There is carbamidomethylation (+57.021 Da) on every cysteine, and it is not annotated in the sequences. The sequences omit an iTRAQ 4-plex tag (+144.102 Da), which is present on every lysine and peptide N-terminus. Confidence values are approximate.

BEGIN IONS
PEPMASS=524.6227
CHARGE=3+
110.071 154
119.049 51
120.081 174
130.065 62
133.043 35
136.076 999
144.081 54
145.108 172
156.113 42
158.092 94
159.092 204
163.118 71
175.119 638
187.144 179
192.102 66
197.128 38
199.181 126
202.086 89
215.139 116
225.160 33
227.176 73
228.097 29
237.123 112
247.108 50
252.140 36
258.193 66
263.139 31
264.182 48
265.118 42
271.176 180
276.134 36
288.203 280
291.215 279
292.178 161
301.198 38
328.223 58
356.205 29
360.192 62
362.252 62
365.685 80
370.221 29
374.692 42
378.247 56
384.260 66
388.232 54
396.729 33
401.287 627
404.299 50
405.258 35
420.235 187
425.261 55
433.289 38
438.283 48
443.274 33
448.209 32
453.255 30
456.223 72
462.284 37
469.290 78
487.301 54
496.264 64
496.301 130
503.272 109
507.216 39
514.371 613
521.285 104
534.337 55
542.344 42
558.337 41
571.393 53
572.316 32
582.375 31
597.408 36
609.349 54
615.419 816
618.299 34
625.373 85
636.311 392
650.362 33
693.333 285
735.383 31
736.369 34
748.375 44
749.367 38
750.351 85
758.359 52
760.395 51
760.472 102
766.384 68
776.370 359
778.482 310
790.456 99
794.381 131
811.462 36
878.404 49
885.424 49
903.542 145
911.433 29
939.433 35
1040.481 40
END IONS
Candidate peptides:
1. FQTDGTYTLIIR (very high)
PTMs: only the fixed ones
Molecular formula: C69[13C]3H114N17[15N]O21
Monoisotopic mass: 1570.8477 Da
Explained intensity: 67%
Source protein: 26S proteasome non-ATPase regulatory subunit 3 (Psmd3, P14685)
Residues: 382-393
Protein's organism: Mus musculus
Observed mass: 1570.846 Da
Order taken from the database: none
Fragment assignments: 120.081 = imm F; 136.076 = imm Y; 145.108 = whole tag; 158.092 = y1-NH3; 175.119 = y1; 187.144 = int. TL-CO; 197.128 = int. TL-H2O; 199.181 = int. LI-CO; 215.139 = int. TL; 227.176 = int. LI; 237.123 = int. TY-CO; 247.108 = int. TY-H2O; 264.182 = a1; 265.118 = int. TY; 271.176 = y2-NH3; 288.203 = y2; 292.178 = b1; 328.223 = int. TLI; 384.260 = y3-NH3; 401.287 = y3; 420.235 = b2; 503.272 = b3-H2O; 514.371 = y4; 521.285 = b3; 597.408 = y5-H2O; 615.419 = y5; 618.299 = b4-H2O; 636.311 = b4; 693.333 = b5; 760.472 = y6-H2O; 766.384 = a6; 776.370 = b6-H2O; 778.482 = y6; 794.381 = b6; 939.433 = b7-H2O; 1040.481 = b8-H2O

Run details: Derived from Mus musculus. Recorded for this sample: material: sperm; itraq mix: Cmtm4 knockout and wild type. Digestion enzyme: trypsin. MS instrument: Q Exactive.